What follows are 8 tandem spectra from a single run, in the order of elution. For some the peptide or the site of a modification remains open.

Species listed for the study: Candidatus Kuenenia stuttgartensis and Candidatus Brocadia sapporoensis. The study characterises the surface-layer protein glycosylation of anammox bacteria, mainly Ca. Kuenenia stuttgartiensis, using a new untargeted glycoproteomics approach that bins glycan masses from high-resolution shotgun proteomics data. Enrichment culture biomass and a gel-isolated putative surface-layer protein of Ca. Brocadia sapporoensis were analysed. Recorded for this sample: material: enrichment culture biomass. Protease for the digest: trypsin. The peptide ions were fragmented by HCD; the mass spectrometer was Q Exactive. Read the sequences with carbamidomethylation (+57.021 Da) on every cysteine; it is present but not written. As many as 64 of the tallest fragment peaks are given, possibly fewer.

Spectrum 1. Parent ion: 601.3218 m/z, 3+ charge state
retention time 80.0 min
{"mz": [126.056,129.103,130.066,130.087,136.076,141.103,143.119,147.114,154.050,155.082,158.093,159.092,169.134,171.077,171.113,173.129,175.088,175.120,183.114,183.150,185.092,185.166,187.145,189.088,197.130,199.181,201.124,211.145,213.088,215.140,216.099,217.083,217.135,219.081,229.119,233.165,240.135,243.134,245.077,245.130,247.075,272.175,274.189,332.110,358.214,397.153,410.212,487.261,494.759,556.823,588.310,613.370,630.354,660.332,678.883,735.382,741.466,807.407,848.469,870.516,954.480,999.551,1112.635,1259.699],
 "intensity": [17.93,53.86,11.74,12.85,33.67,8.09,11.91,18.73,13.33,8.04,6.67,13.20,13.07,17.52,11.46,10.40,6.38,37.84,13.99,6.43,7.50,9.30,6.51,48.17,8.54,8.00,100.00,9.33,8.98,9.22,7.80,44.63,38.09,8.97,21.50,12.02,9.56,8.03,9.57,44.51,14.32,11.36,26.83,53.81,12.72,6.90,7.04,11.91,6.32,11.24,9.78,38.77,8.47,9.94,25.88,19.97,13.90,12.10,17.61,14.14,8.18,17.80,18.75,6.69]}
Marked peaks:
| m/z | ion |
|---|---|
| 175.120 | y1 |
| 274.189 | y2 |
| 613.370 | y5 |
| 741.466 | y6 |
| 870.516 | y7 |
| 999.551 | y8 |
| 1112.635 | y9 |
| 556.823 | y9²⁺ |
| 1259.699 | y10 |
| 630.354 | y10²⁺ |
| 678.883 | y11²⁺ |
| 217.083 | b2 |
| 332.110 | b3 |
| 158.093 | y1-NH3 |
| 189.088 | a2 |
| 358.214 | internal IPF |
Best candidate: SEDIPFLEEKPLEVR picked at isotope +1, very strong
Formula: C81H129N19O27 | Share of listed intensity explained: 34% | Cleavages seen: 11 of 14 | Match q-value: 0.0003

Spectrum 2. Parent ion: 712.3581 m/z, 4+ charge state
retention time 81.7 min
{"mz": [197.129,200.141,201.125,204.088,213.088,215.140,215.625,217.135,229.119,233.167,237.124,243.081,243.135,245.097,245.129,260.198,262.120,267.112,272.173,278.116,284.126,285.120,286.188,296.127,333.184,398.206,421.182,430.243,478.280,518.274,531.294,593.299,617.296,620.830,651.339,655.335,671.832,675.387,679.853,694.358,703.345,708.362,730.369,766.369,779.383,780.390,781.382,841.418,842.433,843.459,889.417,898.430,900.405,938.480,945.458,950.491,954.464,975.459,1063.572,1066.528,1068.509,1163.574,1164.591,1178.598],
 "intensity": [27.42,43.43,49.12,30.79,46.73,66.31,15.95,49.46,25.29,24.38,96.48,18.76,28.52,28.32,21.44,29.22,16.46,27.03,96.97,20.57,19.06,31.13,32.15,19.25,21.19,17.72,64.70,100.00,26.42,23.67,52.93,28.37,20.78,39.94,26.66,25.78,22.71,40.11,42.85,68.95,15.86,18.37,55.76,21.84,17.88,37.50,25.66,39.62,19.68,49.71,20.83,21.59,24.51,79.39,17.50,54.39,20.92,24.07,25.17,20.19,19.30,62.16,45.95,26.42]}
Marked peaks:
| m/z | ion |
|---|---|
| 333.184 | y3 |
| 430.243 | y4 |
| 215.625 | y4²⁺ |
| 531.294 | y5 |
| 694.358 | y6 |
| 841.418 | y7 |
| 938.480 | y8 |
| 1164.591 | y19²⁺ |
| 518.274 | b4 |
| 655.335 | b5 |
| 671.832 | b10²⁺ |
| 954.464 | b15²⁺ |
| 1068.509 | b8-NH3 |
| 781.382 | b12-NH3²⁺ |
| 889.417 | b14-NH3²⁺ |
| 945.458 | b15-H2O²⁺ |
| 237.124 | a2 |
Best candidate: TYPRHPFWEQVHESLPFYTPTGR picked at isotope +1, weak or TYPRHPFWEQVHESIPFYTPTGR picked at isotope +1, weak

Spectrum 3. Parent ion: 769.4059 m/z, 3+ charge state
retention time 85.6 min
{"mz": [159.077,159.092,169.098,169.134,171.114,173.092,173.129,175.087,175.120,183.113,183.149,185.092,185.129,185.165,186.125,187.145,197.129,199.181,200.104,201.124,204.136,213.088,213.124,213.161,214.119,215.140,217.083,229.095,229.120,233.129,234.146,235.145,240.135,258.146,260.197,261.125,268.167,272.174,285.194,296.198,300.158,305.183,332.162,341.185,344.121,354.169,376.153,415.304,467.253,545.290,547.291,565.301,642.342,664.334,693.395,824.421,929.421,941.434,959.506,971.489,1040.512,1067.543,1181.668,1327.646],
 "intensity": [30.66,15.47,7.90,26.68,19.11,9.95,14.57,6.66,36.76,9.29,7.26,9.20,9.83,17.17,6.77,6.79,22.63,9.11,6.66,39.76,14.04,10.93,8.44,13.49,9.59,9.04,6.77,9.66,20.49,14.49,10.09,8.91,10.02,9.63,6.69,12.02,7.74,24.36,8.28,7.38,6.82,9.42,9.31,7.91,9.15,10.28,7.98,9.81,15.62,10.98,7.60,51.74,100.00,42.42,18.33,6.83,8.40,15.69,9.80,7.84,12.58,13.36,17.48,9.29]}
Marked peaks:
| m/z | ion |
|---|---|
| 234.146 | y2 |
| 305.183 | y3 |
| 565.301 | y5 |
| 693.395 | y6 |
| 1181.668 | y10 |
| 159.077 | b2 |
| 258.146 | b3 |
| 547.291 | y5-H2O |
| 240.135 | b3-H2O |
Best candidate: SAVNNDISSHVFDIIKPYASK picked at isotope +1, strong
Formula: C103H161N27O33 | Share of listed intensity explained: 17% | Cleavages seen: 7 of 20 | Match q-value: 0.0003

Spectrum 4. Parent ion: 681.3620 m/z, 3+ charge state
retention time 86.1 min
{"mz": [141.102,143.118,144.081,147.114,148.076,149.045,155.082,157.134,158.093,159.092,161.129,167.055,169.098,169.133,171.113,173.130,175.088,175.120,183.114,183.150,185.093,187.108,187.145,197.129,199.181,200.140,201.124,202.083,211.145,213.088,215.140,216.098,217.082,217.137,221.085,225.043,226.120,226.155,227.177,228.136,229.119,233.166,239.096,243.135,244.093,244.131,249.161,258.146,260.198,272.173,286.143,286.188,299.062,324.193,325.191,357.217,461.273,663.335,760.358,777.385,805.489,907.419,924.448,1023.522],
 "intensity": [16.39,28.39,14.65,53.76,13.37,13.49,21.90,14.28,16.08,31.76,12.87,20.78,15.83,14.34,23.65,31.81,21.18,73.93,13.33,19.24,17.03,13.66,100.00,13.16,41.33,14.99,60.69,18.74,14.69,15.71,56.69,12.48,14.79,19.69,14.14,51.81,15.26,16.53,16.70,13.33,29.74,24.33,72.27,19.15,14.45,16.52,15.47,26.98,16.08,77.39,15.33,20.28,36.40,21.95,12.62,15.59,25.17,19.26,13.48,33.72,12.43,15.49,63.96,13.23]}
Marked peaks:
| m/z | ion |
|---|---|
| 147.114 | y1 |
| 260.198 | y2 |
| 461.273 | y4 |
| 663.335 | y6 |
| 777.385 | y7 |
| 924.448 | y8 |
| 1023.522 | y9 |
| 215.140 | b2 |
| 357.217 | y3-NH3 |
| 760.358 | y7-NH3 |
| 907.419 | y8-NH3 |
| 197.129 | b2-H2O |
| 187.145 | a2 |
Best candidate: TIDKIVYNAVFNSDSNLK picked at isotope +1, strong
Formula: C91H145N23O30 | Share of listed intensity explained: 27% | Cleavages seen: 8 of 17 | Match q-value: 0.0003

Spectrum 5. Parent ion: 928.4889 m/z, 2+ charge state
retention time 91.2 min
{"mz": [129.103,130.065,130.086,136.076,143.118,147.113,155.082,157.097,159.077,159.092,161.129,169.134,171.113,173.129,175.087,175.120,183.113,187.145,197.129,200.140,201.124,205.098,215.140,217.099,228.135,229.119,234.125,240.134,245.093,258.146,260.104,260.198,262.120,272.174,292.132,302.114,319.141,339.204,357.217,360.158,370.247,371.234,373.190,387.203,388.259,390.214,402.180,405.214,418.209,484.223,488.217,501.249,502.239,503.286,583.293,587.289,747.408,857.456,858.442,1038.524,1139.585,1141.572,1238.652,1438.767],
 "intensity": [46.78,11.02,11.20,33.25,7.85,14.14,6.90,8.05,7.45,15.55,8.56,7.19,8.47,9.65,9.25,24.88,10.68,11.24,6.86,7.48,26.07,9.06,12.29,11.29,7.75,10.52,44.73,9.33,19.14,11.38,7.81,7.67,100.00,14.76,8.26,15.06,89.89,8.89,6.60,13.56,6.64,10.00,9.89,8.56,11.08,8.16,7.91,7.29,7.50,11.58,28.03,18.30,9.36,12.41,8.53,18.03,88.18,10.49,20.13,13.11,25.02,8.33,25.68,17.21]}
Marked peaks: none
Best candidate: unidentified

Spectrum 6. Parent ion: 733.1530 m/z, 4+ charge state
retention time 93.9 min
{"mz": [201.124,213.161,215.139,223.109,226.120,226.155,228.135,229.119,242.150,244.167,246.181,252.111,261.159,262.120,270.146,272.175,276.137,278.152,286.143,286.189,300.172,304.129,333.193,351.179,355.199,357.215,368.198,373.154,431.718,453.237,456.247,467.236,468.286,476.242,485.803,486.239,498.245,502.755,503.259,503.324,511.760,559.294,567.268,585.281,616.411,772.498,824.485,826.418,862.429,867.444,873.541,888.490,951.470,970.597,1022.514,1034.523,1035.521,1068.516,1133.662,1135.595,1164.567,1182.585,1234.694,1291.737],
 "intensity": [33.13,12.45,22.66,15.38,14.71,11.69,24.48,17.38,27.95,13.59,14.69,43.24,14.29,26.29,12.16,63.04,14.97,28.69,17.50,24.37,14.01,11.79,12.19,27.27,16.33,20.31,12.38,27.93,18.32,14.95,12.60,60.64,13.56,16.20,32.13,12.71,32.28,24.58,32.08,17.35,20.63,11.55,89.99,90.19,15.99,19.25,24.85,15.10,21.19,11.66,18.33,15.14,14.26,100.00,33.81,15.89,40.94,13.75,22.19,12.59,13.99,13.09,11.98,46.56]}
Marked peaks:
| m/z | ion |
|---|---|
| 246.181 | y2 |
| 503.324 | y4 |
| 616.411 | y5 |
| 772.498 | y7 |
| 873.541 | y8 |
| 970.597 | y9 |
| 485.803 | y9²⁺ |
| 1133.662 | y10 |
| 1234.694 | y11 |
| 1291.737 | y12 |
| 252.111 | b2 |
| 351.179 | b3 |
| 498.245 | b4 |
| 585.281 | b5 |
| 951.470 | b9 |
| 476.242 | b9²⁺ |
| 1022.514 | b10 |
| 511.760 | b10²⁺ |
| 1135.595 | b11 |
| 357.215 | y3-H2O |
| 888.490 | y16-H2O²⁺ |
| 567.268 | b5-H2O |
| 862.429 | b8-H2O |
| 431.718 | b8-H2O²⁺ |
| 467.236 | b9-H2O²⁺ |
| 502.755 | b10-H2O²⁺ |
| 559.294 | b11-H2O²⁺ |
| 201.124 | internal EV-CO |
| 213.161 | internal VI |
| 228.135 | internal NL |
| 229.119 | internal EV |
| 242.150 | internal LQ |
| 262.120 | internal FN |
| 270.146 | internal PTA |
| 276.137 | internal QF |
| 355.199 | internal PTGV |
| 468.286 | internal PTGVI |
| 503.259 | b10-H2O²⁺+i |
Best candidate: HNVFSPPTAALQFNLGTYPTGVIKEVK picked at isotope +1, strong
Formula: C136H210N34O38 | Share of listed intensity explained: 69% | Cleavages seen: 16 of 26 | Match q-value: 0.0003

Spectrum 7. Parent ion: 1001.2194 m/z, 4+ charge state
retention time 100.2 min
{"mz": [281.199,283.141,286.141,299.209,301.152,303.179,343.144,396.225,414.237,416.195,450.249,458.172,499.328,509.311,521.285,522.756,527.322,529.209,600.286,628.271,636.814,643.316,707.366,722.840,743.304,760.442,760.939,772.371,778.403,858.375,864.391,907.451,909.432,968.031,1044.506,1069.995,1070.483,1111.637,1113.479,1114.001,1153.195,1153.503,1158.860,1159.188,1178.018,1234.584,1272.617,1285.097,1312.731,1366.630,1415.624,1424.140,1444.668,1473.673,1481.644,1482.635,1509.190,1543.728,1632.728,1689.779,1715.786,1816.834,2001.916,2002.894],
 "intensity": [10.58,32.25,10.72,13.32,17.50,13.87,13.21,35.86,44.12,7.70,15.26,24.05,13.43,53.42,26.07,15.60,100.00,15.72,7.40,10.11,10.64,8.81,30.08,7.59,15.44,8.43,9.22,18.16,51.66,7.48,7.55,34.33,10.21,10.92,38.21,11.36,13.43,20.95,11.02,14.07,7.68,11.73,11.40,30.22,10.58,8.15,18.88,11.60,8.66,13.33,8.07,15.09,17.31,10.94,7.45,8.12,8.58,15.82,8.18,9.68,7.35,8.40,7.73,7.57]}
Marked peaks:
| m/z | ion |
|---|---|
| 303.179 | y3 |
| 450.249 | y4 |
| 521.285 | y5 |
| 707.366 | y6 |
| 778.403 | y7 |
| 907.451 | y8 |
| 1044.506 | y9 |
| 522.756 | y9²⁺ |
| 1272.617 | y11 |
| 636.814 | y11²⁺ |
| 1444.668 | y13 |
| 722.840 | y13²⁺ |
| 1543.728 | y14 |
| 772.371 | y14²⁺ |
| 1715.786 | y16 |
| 1816.834 | y17 |
| 2001.916 | y19 |
| 1069.995 | y20²⁺ |
| 1178.018 | y22²⁺ |
| 1234.584 | y23²⁺ |
| 1285.097 | y24²⁺ |
| 1366.630 | y25²⁺ |
| 1424.140 | y26²⁺ |
| 1473.673 | y27²⁺ |
| 1509.190 | y28²⁺ |
| 1158.860 | y32³⁺ |
| 286.141 | b3 |
| 414.237 | b4 |
| 527.322 | b5 |
| 396.225 | b4-H2O |
| 509.311 | b5-H2O |
| 499.328 | a5 |
| 299.209 | internal GKL |
| 301.152 | internal DGK |
| 343.144 | internal PNM |
| 458.172 | internal PNMD |
| 529.209 | internal PNMDA |
| 1159.188 | y32³⁺+i |
Best candidate: IDGKLPNMDAVDYTLESHGQTGDVGDLDHEAWAFAGR picked at isotope +1, moderate or IDGKLPN(+0.98)MDAVDYTLESHGQTGDVGDLDHEAWAFAGR, very weak

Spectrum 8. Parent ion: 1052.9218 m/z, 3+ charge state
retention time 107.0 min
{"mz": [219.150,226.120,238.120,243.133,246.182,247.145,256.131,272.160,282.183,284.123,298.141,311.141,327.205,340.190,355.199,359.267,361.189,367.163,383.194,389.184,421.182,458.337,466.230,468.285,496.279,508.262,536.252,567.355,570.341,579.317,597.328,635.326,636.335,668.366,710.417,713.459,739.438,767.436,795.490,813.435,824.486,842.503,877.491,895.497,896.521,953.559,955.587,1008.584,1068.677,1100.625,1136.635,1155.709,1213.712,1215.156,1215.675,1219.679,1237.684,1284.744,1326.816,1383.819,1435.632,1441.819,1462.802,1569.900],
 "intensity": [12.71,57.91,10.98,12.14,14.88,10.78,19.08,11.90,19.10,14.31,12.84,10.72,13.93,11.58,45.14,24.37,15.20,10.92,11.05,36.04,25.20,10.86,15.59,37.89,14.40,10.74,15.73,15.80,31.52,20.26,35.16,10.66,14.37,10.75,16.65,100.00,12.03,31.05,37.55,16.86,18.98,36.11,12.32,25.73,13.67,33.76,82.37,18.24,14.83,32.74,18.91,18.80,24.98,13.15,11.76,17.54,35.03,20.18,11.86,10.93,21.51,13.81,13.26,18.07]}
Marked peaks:
| m/z | ion |
|---|---|
| 246.182 | y2 |
| 359.267 | y3 |
| 458.337 | y4 |
| 713.459 | y7 |
| 842.503 | y8 |
| 955.587 | y9 |
| 1068.677 | y10 |
| 1155.709 | y11 |
| 1284.744 | y12 |
| 1383.819 | y13 |
| 383.194 | b4 |
| 496.279 | b5 |
| 597.328 | b6 |
| 767.436 | b8 |
| 895.497 | b10 |
| 1008.584 | b11 |
| 1136.635 | b12 |
| 1237.684 | b13 |
| 1462.802 | b15 |
| 824.486 | y8-H2O |
| 579.317 | b6-H2O |
| 636.335 | b7-H2O |
| 877.491 | b10-H2O |
| 1219.679 | b13-H2O |
| 355.199 | a4 |
| 468.285 | a5 |
| 739.438 | a8 |
| 219.150 | internal FV-CO |
| 226.120 | internal PQ |
| 238.120 | internal PSA-H2O |
| 243.133 | internal EL |
| 247.145 | internal FV |
| 256.131 | internal PSA |
| 272.160 | internal LTG |
| 284.123 | internal GPE |
| 311.141 | internal YF |
| 340.190 | internal PEL |
| 389.184 | internal PQY |
| 536.252 | internal PQYF |
| 567.355 | internal PSAVIV |
| 635.326 | internal PQYFV |
Best candidate: VGPELTGIGAIQTPQYFVESILEPSAVIVK picked at isotope +1, very strong
Formula: C146H235N33O44 | Share of listed intensity explained: 69% | Cleavages seen: 19 of 29 | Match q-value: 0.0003